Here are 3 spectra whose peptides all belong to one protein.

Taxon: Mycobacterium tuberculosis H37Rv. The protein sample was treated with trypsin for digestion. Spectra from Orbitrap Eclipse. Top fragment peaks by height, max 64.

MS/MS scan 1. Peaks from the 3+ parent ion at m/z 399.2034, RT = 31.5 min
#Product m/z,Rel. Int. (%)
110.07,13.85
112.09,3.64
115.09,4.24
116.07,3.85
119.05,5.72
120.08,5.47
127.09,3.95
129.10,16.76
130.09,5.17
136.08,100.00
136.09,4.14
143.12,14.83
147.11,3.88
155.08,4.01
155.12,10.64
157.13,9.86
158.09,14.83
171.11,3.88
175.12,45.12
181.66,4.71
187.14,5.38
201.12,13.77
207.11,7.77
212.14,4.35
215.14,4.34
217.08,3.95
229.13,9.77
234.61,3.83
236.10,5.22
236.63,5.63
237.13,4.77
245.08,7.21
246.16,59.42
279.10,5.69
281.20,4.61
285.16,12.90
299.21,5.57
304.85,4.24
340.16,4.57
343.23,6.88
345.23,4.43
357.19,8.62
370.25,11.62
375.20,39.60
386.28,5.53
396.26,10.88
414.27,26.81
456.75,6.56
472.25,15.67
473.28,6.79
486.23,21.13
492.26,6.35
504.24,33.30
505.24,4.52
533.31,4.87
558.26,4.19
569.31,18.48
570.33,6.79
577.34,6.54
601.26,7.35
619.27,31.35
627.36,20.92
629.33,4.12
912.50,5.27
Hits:
* KTIAYDEEAR - confident, 99%
Ion assignments: 175.12 [y1], 246.16 [y2], 375.20 [y3], 504.24 [y4], 619.27 [y5], 343.23 [b3], 414.27 [b4], 577.34 [b5], 158.09 [y1-NH3], 229.13 [y2-NH3], 357.19 [y3-H2O], 486.23 [y4-H2O], 601.26 [y5-H2O], 212.14 [b2-H2O], 396.26 [b4-H2O], 386.28 [a4], 187.14 [internal TI-CO], 215.14 [internal TI], 217.08 [internal DE-CO], 245.08 [internal DE], 279.10 [internal YD], 112.09 [immonium R-NH3], 136.08 [immonium Y]

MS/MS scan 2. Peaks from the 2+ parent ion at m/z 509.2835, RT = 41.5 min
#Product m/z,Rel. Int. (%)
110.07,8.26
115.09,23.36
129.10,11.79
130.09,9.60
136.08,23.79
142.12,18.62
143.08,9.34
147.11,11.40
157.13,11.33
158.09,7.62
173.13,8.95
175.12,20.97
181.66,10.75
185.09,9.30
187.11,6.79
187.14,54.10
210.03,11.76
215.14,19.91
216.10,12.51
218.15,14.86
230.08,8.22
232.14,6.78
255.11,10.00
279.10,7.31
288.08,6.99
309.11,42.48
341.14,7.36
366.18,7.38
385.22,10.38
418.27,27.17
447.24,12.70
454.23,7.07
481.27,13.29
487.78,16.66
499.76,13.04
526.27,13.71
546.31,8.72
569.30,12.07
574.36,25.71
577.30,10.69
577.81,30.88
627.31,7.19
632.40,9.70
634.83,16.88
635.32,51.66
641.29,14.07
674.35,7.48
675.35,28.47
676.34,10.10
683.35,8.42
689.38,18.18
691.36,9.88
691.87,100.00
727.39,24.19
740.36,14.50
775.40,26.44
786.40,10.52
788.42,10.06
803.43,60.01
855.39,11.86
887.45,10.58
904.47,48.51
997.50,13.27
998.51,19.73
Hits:
* ITNDGVSIAK - confident, 99%
Ion assignments: 147.11 [y1], 218.15 [y2], 418.27 [y4], 574.36 [y6], 689.38 [y7], 803.43 [y8], 904.47 [y9], 215.14 [b2], 129.10 [y1-H2O], 130.09 [y1-NH3], 786.40 [y8-NH3], 887.45 [y9-NH3], 187.14 [a2]

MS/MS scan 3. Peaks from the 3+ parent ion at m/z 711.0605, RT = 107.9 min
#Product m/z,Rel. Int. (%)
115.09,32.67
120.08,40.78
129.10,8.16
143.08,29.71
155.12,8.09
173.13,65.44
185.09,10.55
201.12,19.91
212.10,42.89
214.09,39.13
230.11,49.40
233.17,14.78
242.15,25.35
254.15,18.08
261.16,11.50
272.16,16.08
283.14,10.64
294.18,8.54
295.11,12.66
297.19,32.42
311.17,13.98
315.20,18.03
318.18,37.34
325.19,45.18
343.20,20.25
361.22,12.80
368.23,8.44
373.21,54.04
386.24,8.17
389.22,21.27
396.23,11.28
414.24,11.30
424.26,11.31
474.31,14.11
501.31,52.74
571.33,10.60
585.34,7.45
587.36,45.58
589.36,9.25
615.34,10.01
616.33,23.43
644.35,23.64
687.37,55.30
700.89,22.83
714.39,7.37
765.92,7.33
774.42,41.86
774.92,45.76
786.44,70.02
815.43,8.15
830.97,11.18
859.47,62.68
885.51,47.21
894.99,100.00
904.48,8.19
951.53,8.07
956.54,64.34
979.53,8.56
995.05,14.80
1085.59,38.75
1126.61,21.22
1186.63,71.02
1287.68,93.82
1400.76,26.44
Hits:
* AASIAGLFLTTEAVVADKPEK - confident, 99%
Ion assignments: 373.21 [y3], 501.31 [y4], 616.33 [y5], 687.37 [y6], 786.44 [y7], 885.51 [y8], 956.54 [y9], 1085.59 [y10], 1186.63 [y11], 1287.68 [y12], 644.35 [y12++], 1400.76 [y13], 700.89 [y13++], 774.42 [y14++], 830.97 [y15++], 859.47 [y16++], 894.99 [y17++], 951.53 [y18++], 995.05 [y19++], 143.08 [b2], 230.11 [b3], 343.20 [b4], 414.24 [b5], 129.10 [y1-H2O], 242.15 [y4-H2O++], 212.10 [b3-H2O], 325.19 [b4-H2O], 396.23 [b5-H2O], 115.09 [a2], 315.20 [a4], 386.24 [a5], 173.13 [internal SI-CO], 201.12 [internal SI], 233.17 [internal LF-CO], 254.15 [internal ASI-H2O], 261.16 [internal LF], 272.16 [internal ASI], 318.18 [internal GLF], 389.22 [internal AGLF], 120.08 [immonium F], 774.92 [y14++ iso1]

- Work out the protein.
  Chaperonin GroEL 2 (groEL2, P9WPE7).

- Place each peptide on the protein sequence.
  KTIAYDEEAR (3-12), ITNDGVSIAK (48-57), AASIAGLFLTTEAVVADKPEK (504-524).

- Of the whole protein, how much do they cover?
  Out of 540 residues, 41; that is 8%.